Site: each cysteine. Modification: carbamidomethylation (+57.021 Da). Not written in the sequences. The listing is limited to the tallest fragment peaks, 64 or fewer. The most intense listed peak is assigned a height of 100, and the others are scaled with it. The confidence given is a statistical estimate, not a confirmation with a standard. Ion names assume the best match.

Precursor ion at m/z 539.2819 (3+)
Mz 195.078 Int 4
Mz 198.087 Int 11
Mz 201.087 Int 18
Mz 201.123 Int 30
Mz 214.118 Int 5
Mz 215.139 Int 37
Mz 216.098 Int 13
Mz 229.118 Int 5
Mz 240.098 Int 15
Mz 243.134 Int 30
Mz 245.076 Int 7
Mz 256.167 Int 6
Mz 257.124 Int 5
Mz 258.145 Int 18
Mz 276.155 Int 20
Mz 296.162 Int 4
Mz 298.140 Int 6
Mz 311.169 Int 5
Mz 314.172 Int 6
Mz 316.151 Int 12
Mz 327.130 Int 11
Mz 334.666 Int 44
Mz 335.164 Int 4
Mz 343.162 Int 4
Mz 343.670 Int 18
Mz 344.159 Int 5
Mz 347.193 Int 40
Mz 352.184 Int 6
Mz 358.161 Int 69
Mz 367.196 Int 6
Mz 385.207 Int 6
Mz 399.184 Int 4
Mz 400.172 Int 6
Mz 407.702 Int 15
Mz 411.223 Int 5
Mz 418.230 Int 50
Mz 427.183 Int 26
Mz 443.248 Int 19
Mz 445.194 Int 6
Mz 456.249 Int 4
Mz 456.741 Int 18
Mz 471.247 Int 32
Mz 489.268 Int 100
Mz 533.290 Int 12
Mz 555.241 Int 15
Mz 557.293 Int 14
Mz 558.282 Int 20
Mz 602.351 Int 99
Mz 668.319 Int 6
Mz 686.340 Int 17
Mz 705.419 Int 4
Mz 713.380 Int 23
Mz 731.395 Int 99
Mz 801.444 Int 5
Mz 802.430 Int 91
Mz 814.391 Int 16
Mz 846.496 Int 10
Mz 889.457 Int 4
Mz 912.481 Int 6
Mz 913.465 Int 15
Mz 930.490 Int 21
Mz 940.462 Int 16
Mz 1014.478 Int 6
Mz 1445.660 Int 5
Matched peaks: 489.268 -> y5, 602.351 -> y6, 731.395 -> y7, 802.430 -> y8, 358.161 -> b3, 418.230 -> y4, 347.193 -> y3, 215.139 -> a2, 471.247 -> b4, 201.123 -> internal-LS, 243.134 -> b2, 713.380 -> y7-H2O, 930.490 -> y9, 276.155 -> y2, 558.282 -> b5, 443.248 -> a4, 258.145 -> y2-H2O, 201.087 -> internal-AQ(deam), 456.741 -> y9-H2O²⁺, 686.340 -> b6, 814.391 -> b7, 913.465 -> y9-NH3, 216.098 -> internal-SQ, 316.151 -> internal-DLS, 198.087 -> internal-SQ-H2O, 245.076 -> internal-ED, 298.140 -> internal-DLS-H2O, 912.481 -> y9-H2O, 668.319 -> b6-H2O, 385.207 -> internal-AQ(deam)LA, 445.194 -> internal-EDLS, 314.172 -> internal-AQ(deam)L, 256.167 -> internal-LAA, 1014.478 -> b9, 344.159 -> internal-SQQ, 214.118 -> internal-AAA, 229.118 -> internal-DL, 257.124 -> internal-QQ, 343.162 -> internal-AAAE
Peptide: IEDLSQQAQ(deam)LAAAEK
P(correct): 0.99
Elemental formula: C68H114N18O27 | Calculated monoisotopic mass: 1614.8101 Da | Mass error: +8.5 ppm | Cleavages seen: 12 of 14 | Measured neutral mass: 1614.824 Da

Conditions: Sample species: Homo sapiens. Recorded for this sample: run type: fraction series; material: cell lysate tryptic digest; method: 2D SCX-RP UHPLC-MS/MS, short gradients; fraction: SCX 5 mM salt step. The protein sample was treated with trypsin for digestion. The fragmentation method was HCD.